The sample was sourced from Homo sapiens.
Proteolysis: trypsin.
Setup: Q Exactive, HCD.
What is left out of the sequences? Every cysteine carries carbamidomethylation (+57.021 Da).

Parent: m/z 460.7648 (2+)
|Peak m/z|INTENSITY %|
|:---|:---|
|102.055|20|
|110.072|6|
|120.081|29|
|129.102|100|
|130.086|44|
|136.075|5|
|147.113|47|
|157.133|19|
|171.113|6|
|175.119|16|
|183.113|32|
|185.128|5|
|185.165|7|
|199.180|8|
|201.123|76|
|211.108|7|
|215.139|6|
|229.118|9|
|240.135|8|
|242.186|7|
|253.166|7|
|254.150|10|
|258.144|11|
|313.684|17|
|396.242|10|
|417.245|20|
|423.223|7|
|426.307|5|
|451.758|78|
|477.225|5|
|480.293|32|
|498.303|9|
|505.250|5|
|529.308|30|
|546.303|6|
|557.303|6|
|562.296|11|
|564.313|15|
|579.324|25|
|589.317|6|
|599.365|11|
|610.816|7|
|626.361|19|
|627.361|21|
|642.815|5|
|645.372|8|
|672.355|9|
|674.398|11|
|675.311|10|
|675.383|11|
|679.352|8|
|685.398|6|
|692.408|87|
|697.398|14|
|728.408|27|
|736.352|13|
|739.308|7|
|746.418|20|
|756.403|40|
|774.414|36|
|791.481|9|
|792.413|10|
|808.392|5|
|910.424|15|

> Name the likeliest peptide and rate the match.
EVIRFEK
Certainty: secure, 99%
Alternatives: -

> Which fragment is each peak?
102.055 → a1
120.081 → imm(F)
129.102 → y1-H2O
130.086 → y1-NH3
147.113 → y1
201.123 → a2
211.108 → b2-H2O
229.118 → b2
258.144 → y2-H2O
396.242 → y6²⁺
423.223 → y3
451.758 → p-H2O²⁺
480.293 → b4-H2O
498.303 → b4
546.303 → internal IRFE
562.296 → y4-NH3
579.324 → y4
627.361 → b5-H2O
645.372 → b5
674.398 → y5-H2O
675.383 → y5-NH3
692.408 → y5
746.418 → a6
756.403 → b6-H2O
774.414 → b6
791.481 → y6

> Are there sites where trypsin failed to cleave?
The chain stayed uncut after R4, which makes 1.

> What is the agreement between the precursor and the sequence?
The theoretical m/z is 460.7636, which gives an error of +2.5 ppm.

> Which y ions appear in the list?
y1, y3, y4, y5 and y6.